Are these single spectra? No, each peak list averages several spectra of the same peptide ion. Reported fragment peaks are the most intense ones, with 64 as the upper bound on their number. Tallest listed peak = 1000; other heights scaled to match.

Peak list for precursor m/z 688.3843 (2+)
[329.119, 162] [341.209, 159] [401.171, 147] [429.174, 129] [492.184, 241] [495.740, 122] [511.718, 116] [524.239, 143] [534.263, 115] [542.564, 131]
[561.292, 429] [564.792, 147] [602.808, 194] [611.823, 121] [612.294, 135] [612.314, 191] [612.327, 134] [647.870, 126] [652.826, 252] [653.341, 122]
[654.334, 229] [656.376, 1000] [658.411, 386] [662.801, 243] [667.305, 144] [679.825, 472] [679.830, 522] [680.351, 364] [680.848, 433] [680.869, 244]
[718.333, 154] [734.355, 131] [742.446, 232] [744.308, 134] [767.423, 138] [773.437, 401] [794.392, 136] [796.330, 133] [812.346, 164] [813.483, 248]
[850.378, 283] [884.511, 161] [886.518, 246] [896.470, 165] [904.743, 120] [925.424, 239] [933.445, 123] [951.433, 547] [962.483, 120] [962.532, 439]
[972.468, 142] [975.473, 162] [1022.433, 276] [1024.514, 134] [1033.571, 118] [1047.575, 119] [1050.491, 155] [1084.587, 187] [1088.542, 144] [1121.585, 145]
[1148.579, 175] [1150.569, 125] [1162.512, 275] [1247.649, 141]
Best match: KVDM(+15.99)LDGVTILR
Chance of being right: 90%
Formula: C59H106N16O19S; Theoretical neutral mass: 1374.7541 Da; Share of listed intensity explained: 24%; Bond coverage: 8 of 11; Residues the ladder does not order: G7-T9, L11-R12
Peak identities:
658.41: y6
773.44: y7
886.52: y8
1033.57: y9
1148.58: y10
1247.65: y11
718.33: b6
975.47: b9
1088.54: b10
1084.59: y10-CH4SO
654.33: b6-CH4SO
656.38: p-CH4SO^2

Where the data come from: Sample origin: Zea mays. Acquired with CID fragmentation.